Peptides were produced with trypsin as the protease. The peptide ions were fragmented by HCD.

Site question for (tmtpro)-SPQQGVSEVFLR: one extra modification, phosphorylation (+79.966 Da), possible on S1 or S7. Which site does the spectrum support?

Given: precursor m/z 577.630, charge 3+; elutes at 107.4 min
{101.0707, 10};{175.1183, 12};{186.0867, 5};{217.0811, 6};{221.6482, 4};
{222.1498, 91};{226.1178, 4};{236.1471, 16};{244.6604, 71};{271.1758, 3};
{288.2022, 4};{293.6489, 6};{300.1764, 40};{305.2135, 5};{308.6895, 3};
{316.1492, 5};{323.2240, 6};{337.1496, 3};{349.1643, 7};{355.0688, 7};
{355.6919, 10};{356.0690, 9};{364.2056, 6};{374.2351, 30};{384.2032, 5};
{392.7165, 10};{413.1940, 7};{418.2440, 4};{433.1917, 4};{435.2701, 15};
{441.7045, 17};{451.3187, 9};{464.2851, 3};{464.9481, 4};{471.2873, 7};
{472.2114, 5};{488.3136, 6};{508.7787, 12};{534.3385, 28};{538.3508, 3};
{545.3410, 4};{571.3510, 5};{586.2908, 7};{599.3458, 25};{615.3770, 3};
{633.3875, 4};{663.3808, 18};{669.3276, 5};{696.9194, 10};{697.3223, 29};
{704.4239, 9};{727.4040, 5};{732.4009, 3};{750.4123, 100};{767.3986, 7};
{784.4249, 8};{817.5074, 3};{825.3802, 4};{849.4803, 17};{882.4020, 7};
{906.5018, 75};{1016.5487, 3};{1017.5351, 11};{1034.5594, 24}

Modification site S1, peptide (tmtpro)-S(ph)PQQGVSEVFLR. The fragment evidence, b3 at 697.3223, y6 at 750.4123 and y8 at 906.5018, agrees with S1 but not with S7.

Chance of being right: 99%
Explained peaks:
ion	m/z
y1	175.1183
y2	288.2022
y3	435.2701
y4	534.3385
y5	663.3808
y6	750.4123
y7	849.4803
y8	906.5018
y9	1034.5594
b1	472.2114
b3	697.3223
b4	825.3802
b5	882.4020
y2-NH3	271.1758
y3-NH3	418.2440
y6-H2O	732.4009
y9-H2O	1016.5487
y9-NH3	1017.5351
y9-H2O++	508.7787
b2-H3PO4	471.2873
b3-H3PO4	599.3458
b4-H3PO4	727.4040
b5-H3PO4	784.4249
a3	669.3276
internal QG	186.0867
internal SE	217.0811
internal PQ	226.1178
internal VSE	316.1492
Imm-Q	101.0707
cleaved tag	305.2135